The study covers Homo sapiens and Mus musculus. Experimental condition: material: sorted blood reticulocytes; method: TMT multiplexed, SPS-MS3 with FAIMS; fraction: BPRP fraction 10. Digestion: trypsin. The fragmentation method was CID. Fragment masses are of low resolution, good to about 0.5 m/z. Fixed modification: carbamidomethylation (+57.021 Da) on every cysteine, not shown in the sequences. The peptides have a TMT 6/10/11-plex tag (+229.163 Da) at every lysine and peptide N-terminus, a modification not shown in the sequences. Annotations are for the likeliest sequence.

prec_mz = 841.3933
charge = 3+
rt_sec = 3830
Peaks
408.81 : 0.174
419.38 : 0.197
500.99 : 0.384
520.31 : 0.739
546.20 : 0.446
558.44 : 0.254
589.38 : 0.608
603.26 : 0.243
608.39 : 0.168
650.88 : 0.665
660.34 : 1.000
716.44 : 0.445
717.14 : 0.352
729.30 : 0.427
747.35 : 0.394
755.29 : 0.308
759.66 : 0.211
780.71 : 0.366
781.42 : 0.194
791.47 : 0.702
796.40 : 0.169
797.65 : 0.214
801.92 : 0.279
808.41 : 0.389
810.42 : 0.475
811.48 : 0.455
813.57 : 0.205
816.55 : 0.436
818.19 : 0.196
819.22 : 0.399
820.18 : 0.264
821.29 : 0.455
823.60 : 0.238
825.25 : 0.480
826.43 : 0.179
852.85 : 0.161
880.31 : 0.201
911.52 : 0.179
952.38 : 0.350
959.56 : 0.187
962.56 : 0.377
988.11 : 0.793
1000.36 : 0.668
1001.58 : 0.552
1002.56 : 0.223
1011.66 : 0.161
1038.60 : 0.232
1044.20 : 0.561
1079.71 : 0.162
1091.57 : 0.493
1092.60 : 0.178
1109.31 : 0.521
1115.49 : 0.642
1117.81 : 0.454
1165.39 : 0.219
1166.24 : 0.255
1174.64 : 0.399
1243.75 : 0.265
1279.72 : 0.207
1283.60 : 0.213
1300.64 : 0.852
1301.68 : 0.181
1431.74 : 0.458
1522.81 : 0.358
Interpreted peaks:
mz,ion
419.38,y3
520.31,y4
500.99,y8^2
1115.49,y9
558.44,y9^2
1243.75,y10
1300.64,y11
650.88,y11^2
1431.74,y12
716.44,y12^2
780.71,y13^2
589.38,b3
660.34,b4
747.35,b5
962.56,b7
1091.57,b8
1279.72,b10
1522.81,b12
952.38,b15^2
1117.81,b18^2
1174.64,b19^2
1283.60,y11-17
1092.60,b8 iso1
1301.68,y11 iso1
Hits:
1) EMVASSQEMGQDFD[Dehydrated]HVTMLR [fair, 70%]
2) EMVASSQEMGQD[Dehydrated]FDHVTMLR [speculative, 15%]
The fragments leave the site open.
Protein: Spectrin beta chain, erythrocytic (Sptb, P15508) | Residues: 1702-1721 | Organism: Mus musculus